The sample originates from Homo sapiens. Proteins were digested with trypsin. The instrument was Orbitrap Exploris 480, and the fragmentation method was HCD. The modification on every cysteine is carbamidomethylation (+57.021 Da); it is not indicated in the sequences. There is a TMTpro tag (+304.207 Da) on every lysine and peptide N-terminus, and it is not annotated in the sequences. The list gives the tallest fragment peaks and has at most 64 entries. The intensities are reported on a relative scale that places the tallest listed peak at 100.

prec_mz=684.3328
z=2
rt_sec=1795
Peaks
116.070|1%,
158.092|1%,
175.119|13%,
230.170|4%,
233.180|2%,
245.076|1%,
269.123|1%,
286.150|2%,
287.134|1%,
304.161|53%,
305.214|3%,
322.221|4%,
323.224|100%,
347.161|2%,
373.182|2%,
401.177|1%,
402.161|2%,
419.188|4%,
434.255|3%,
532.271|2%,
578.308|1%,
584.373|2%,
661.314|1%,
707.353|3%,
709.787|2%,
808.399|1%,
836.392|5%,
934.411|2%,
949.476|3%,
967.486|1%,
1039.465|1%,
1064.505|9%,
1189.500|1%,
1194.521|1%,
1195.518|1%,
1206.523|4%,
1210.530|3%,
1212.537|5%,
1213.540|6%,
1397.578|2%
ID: ESGEELDER [99%]
Elemental formula: C49[13C]7H91N13[15N]2O24 | Calculated monoisotopic mass: 1366.6537 Da | Precursor mass error: -1.9 ppm | Share of listed intensity explained: 44% | Bonds covered: 7 of 8 | Residues whose order the peaks leave open: S2-G3
Fragment assignments: 175.119 y1, 304.161 y2, 419.188 y3, 532.271 y4, 661.314 y5, 934.411 y8, 434.255 b1, 578.308 b3, 707.353 b4, 836.392 b5, 949.476 b6, 1064.505 b7, 158.092 y1-NH3, 286.150 y2-H2O, 287.134 y2-NH3, 401.177 y3-H2O, 402.161 y3-NH3, 808.399 a5, 245.076 internal DE, 305.214 cleaved tag